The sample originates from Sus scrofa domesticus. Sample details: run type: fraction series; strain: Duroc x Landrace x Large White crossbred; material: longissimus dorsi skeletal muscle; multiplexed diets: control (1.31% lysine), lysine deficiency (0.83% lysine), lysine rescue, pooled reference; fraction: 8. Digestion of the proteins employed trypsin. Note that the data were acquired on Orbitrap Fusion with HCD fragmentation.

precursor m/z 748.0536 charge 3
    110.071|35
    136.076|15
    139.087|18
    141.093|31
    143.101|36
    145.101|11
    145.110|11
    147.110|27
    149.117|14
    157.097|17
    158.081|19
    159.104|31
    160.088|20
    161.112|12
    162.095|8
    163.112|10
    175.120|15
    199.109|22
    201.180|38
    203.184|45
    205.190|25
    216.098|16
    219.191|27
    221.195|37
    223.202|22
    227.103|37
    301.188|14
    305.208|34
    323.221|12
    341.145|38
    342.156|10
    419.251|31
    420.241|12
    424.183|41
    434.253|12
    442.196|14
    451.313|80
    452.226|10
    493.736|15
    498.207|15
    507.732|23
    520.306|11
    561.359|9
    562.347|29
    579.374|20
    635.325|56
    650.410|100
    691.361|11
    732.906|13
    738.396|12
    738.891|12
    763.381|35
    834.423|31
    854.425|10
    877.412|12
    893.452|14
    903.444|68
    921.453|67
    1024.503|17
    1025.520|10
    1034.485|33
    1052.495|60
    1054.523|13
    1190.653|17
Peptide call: [iTRAQ8plex]-NTDQASMPENTVAQK[iTRAQ8plex] (near certain)
Modifications: an iTRAQ 8-plex tag on the N-terminus and an iTRAQ 8-plex tag on K15
Formula: C79[13C]14H156N26[15N]2O33S
Calculated monoisotopic mass: 2241.1521 Da
Share of listed intensity explained: 44%
Bond coverage: 10 of 14
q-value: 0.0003
Measured neutral mass: 2241.139 Da
Fragment assignments:
341.15 → int PEN
419.25 → b(1)
451.31 → y(1)
520.31 → b(2)
561.36 → y(2)-H2O
562.35 → y(2)-NH3
579.37 → y(2)
635.33 → b(3)
650.41 → y(3)
763.38 → b(4)
834.42 → b(5)
893.45 → a(6)
903.44 → b(6)-H2O
921.45 → b(6)
1024.50 → a(7)
1034.49 → b(7)-H2O
1052.50 → b(7)
1190.65 → y(8)